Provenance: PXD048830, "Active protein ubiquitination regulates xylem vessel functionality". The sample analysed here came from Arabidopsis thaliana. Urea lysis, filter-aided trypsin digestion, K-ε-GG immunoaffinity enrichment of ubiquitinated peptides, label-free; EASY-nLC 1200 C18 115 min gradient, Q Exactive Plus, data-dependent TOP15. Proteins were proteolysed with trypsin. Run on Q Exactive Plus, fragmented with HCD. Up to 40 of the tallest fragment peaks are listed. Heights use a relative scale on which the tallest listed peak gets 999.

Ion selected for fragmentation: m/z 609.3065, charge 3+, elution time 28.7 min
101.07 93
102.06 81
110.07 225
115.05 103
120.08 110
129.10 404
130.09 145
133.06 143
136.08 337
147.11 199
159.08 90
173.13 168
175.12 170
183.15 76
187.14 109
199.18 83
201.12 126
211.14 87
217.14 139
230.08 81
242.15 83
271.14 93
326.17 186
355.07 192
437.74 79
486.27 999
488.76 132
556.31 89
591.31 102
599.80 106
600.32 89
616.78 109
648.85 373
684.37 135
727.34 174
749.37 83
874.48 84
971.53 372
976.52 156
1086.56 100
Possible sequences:
- GGDSAAAPLDPPK[GG]STATR | very strong
Mods: a diglycine remnant of ubiquitin on K13
Elemental formula: C75H124N24O29
Precursor error: +0.6 ppm
Backbone bonds with an ion: 9 of 17
Protein: Zinc finger A20 and AN1 domain-containing stress-associated protein 1 (SAP1, Q6NNI8)
Residues: 91-108
Order not fixed by the main ion series: S4-A6, P12-T17
Peak identities:
101.07 93 ?
102.06 81 ?
110.07 225 ?
115.05 103 b2
120.08 110 ?
129.10 404 ?
130.09 145 ?
133.06 143 ?
136.08 337 ?
147.11 199 ?
159.08 90 int SA
173.13 168 ?
175.12 170 y1
183.15 76 int PL-CO
187.14 109 ?
199.18 83 ?
201.12 126 ?
211.14 87 int PL
217.14 139 ?
230.08 81 b3
242.15 83 ?
271.14 93 ?
326.17 186 int PLD
355.07 192 ?
437.74 79 y7++
486.27 999 y8++
488.76 132 ?
556.31 89 ?
591.31 102 y10-H2O++
599.80 106 ?
600.32 89 y10++
616.78 109 ?
648.85 373 y11++
684.37 135 y12++
727.34 174 ?
749.37 83 ?
874.48 84 y7
971.53 372 y8
976.52 156 ?
1086.56 100 y9